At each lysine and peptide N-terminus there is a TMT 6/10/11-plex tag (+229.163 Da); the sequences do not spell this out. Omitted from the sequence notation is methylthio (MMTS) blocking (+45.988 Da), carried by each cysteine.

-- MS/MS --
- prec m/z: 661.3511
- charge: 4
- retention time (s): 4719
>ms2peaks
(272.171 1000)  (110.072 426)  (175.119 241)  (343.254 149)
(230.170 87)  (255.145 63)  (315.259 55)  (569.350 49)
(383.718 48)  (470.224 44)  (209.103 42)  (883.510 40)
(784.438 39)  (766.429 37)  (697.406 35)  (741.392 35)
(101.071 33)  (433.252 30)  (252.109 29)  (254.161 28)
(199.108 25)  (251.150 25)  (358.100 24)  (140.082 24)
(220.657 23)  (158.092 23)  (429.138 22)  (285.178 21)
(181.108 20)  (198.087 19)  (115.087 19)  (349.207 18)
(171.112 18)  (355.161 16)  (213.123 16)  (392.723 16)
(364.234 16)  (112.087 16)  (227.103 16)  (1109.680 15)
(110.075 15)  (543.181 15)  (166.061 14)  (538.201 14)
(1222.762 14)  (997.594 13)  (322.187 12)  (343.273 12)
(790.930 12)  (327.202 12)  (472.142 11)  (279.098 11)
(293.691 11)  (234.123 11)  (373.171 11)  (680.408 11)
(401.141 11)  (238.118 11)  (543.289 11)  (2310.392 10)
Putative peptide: IPEQSVLLLHACAHNPTGVDPR 99%
Monoisotopic mass: 2641.3672 Da | Mass error: +3.1 ppm | Matched intensity: 87% | Cleavages seen: 12 of 21 | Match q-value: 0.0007 | Observed mass: 2641.375 Da | Residues the ladder does not order: P2-E3, A11-N15, P16-T17, G18-D20
Peak identities: [(175.119, "y1"), (272.171, "y2"), (543.289, "y5"), (741.392, "y7"), (343.254, "b1"), (569.350, "b3"), (697.406, "b4"), (784.438, "b5"), (883.510, "b6"), (1109.680, "b8"), (1222.762, "b9"), (680.408, "b10^2"), (158.092, "y1-17"), (254.161, "y2-18"), (255.145, "y2-17"), (766.429, "b5-18"), (315.259, "a1"), (171.112, "internal PT-28"), (181.108, "internal HA-28"), (199.108, "internal PT"), (209.103, "internal HA"), (227.103, "internal PE"), (251.150, "internal LH"), (252.109, "internal HN"), (322.187, "internal LHA"), (355.161, "internal PEQ"), (358.100, "internal HAC"), (364.234, "internal LLH"), (373.171, "internal TGVD"), (429.138, "internal HACA"), (470.224, "internal PTGVD"), (472.142, "internal CAHN"), (101.071, "immonium Q"), (110.072, "immonium H"), (112.087, "immonium R-17"), (230.170, "intact tag")]

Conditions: This sample is of Oryctolagus cuniculus origin. Experimental condition: strain: New Zealand White; material: left ventricular myocardium; tmt channels: daunorubicin-treated and saline control, 3 animals each. Peptides were produced with trypsin as the protease. Instrument: Q Exactive (fragmentation by HCD).